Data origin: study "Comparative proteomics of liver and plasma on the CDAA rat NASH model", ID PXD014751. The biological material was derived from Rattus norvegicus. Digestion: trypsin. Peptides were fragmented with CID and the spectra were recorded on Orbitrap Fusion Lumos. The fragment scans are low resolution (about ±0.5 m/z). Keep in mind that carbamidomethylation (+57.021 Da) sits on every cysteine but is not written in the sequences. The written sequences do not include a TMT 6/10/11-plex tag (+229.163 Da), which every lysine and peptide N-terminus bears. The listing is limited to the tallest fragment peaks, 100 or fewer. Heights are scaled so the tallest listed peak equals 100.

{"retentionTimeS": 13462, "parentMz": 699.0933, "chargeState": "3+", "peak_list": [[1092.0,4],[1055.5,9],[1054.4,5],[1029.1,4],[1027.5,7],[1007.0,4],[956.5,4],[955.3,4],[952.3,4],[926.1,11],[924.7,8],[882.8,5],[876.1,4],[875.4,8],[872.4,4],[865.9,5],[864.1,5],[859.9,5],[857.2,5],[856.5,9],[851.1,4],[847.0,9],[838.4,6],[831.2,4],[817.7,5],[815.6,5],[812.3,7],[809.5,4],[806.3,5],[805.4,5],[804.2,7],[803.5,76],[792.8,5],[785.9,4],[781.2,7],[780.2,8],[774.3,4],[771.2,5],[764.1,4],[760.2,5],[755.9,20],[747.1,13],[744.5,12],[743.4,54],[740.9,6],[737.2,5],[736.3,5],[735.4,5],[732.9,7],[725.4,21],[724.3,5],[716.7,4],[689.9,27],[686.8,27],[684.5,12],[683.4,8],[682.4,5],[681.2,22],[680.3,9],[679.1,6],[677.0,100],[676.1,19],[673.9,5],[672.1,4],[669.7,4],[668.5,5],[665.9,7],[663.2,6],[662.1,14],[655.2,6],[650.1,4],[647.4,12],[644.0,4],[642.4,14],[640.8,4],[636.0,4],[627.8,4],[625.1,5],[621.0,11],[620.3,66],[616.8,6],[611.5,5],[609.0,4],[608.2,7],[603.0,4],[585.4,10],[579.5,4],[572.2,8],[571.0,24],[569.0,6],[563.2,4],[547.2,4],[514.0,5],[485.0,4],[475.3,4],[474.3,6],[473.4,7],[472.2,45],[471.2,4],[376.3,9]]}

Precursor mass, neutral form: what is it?
Subtract 1.00728 from the m/z and multiply the result by 3: 2094.258 Da.

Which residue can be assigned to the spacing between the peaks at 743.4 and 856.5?
They sit 113.1 apart, and that matches leucine or isoleucine (L/I) (residue mass 113.1).

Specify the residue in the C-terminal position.
R, arginine.

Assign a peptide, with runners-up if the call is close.
QTLSTPGIIVLGTIPISR
ID confidence: 0.99

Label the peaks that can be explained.
mz,ion
677.0,b11++
803.5,b14-H2O++
620.3,b10++ or y12++
743.4,y7
472.2,y4
571.0,b9++
725.4,y7-H2O
755.9,b13++
642.4,b4-NH3
747.1,b13-H2O++
744.5,y7 isotope
585.4,y5
856.5,y8
473.4,y4 isotope